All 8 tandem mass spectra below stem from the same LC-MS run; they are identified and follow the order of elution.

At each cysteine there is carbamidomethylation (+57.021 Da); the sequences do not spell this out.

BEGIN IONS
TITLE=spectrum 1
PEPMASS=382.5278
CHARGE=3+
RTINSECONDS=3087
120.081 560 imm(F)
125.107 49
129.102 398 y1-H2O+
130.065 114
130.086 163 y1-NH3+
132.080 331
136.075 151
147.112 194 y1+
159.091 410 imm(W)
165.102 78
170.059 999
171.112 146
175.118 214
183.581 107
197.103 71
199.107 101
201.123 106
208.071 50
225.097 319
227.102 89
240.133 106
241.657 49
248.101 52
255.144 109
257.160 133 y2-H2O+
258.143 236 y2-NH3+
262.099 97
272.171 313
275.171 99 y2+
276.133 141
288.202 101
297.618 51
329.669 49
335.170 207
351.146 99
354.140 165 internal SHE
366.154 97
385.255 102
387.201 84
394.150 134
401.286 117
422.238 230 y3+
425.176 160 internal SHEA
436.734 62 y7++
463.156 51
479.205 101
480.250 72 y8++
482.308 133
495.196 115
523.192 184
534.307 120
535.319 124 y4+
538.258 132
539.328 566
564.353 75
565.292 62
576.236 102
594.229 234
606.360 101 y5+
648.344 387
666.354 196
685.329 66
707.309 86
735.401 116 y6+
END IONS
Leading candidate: WSHEALFQK 0.99
Modifications: none | Intensity explained: 30%

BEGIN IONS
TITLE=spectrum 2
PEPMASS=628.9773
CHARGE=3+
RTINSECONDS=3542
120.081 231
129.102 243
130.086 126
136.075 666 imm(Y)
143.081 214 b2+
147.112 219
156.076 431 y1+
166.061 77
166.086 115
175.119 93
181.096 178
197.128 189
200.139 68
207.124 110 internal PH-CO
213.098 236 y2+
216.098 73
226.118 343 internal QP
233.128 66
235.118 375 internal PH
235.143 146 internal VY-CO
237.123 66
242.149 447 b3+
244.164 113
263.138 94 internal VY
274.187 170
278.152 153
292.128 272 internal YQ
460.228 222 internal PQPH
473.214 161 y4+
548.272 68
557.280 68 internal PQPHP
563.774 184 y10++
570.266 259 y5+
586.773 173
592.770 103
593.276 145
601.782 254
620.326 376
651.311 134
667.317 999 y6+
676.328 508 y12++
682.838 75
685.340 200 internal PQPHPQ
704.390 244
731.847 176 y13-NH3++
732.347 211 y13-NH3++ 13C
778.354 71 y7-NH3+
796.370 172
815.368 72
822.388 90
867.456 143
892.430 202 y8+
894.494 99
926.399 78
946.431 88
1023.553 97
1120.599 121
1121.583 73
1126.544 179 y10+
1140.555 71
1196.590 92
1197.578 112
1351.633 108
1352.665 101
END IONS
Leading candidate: AAVYQPQPHPQPPPYGH at M+1 0.90
Modifications: none | Intensity explained: 56%

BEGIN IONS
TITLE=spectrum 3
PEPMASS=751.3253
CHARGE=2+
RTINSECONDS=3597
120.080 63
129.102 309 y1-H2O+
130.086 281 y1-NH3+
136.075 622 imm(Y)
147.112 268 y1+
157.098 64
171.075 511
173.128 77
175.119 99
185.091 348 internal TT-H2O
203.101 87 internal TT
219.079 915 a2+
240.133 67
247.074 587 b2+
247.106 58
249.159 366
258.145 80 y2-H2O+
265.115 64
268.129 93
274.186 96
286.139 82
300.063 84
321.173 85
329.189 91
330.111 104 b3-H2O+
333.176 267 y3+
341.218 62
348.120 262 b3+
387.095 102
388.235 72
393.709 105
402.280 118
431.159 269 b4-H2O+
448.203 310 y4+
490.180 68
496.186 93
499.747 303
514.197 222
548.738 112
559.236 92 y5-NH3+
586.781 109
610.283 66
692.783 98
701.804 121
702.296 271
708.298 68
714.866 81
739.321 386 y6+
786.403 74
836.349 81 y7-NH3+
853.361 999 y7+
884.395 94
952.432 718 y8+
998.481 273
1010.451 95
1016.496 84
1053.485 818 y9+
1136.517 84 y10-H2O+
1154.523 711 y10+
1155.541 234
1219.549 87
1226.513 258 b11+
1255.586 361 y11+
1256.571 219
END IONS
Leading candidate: N[Deamidated]MTTTVNYQDGEK 0.99
Modifications: deamidation on N1 | Intensity explained: 64%

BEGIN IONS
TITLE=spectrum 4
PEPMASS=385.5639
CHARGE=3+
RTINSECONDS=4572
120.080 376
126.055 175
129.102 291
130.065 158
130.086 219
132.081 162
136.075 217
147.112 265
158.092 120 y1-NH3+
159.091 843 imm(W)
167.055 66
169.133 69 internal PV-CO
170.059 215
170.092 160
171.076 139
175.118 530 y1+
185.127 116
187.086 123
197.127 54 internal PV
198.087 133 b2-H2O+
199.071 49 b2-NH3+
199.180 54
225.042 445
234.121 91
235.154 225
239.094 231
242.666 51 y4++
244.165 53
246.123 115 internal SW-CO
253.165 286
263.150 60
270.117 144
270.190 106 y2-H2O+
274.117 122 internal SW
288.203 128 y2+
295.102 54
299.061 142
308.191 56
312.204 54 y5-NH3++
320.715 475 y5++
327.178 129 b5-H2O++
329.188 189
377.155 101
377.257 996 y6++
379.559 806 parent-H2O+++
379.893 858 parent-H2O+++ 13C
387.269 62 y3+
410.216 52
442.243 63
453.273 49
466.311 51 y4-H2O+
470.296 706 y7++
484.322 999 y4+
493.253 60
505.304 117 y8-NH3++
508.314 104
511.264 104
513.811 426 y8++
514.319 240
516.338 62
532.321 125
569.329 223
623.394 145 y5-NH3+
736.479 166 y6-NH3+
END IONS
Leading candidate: QSWLRPVLR 0.99
Modifications: none | Intensity explained: 59%

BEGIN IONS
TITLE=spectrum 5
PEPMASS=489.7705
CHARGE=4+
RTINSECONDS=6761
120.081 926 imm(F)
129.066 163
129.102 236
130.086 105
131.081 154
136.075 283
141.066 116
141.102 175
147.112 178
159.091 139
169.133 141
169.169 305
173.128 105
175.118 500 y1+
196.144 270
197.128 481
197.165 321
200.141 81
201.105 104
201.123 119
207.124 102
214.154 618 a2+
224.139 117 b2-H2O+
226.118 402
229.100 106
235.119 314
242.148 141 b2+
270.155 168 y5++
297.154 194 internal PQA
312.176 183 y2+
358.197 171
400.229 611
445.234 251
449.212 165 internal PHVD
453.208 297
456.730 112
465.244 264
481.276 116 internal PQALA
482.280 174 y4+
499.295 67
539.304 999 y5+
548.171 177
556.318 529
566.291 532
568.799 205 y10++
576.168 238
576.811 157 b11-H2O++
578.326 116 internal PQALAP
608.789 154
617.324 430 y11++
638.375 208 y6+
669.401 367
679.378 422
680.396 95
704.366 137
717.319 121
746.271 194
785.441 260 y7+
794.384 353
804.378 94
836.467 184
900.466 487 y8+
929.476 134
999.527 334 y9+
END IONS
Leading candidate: QLPQALAPHVDFVGGLHR at M+1 0.90
Modifications: none | Intensity explained: 40%

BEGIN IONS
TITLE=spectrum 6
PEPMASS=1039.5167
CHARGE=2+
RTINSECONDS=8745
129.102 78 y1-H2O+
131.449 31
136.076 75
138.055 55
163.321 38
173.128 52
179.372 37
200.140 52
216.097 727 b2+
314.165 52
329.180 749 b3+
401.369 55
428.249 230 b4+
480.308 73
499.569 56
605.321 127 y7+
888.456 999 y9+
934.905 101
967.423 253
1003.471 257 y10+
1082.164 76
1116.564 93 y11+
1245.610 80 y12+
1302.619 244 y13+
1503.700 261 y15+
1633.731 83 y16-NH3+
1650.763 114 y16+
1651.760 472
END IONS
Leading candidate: TNIVFSNGELDPWSGGGVTK 0.90
Modifications: none | Intensity explained: 73%

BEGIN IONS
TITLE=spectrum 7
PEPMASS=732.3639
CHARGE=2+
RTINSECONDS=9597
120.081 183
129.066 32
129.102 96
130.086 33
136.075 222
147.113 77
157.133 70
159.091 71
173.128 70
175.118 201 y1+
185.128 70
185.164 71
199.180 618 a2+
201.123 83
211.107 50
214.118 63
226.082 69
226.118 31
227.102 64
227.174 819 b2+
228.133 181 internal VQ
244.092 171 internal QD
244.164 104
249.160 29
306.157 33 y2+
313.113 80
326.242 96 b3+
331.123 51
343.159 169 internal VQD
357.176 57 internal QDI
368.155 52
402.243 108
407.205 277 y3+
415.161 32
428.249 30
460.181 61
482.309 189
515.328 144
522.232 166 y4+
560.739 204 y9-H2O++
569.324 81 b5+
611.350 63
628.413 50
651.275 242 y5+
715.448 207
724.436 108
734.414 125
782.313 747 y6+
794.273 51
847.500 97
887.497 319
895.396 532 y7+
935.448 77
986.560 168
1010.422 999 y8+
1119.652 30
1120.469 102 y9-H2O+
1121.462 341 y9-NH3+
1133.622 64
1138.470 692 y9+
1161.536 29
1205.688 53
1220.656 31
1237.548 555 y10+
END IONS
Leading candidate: LLVQDIMEDTMR 0.99
Modifications: none | Intensity explained: 66%

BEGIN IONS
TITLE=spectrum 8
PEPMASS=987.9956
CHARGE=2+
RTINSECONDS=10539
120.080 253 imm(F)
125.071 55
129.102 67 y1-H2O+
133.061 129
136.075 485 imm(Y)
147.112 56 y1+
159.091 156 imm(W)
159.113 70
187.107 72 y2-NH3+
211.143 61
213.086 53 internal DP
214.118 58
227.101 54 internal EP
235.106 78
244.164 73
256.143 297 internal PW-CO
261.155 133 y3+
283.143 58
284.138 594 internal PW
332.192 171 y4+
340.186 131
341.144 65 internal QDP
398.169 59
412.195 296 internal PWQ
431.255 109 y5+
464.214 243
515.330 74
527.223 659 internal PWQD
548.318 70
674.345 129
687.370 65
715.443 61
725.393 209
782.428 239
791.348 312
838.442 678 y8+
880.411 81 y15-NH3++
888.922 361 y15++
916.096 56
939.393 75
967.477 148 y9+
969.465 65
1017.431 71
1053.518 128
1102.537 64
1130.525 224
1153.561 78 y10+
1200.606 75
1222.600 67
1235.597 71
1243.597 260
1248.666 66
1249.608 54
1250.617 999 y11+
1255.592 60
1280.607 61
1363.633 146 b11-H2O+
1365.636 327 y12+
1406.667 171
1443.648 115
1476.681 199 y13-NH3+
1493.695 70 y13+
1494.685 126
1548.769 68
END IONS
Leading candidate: VVPWQDPWEPFYVAGGK 0.90
Modifications: none | Intensity explained: 62%

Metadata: Source organism: Homo sapiens. Recorded for this sample: material: conditioned medium (secretome); treatment: hypoxia (1% oxygen); time: 24 h; medium: serum-free DMEM; method: SILAC (heavy R10/K8 and light R0/K0, mixed 1:1); silac mix: bone tropic light, parental heavy. Fragmentation mode: HCD.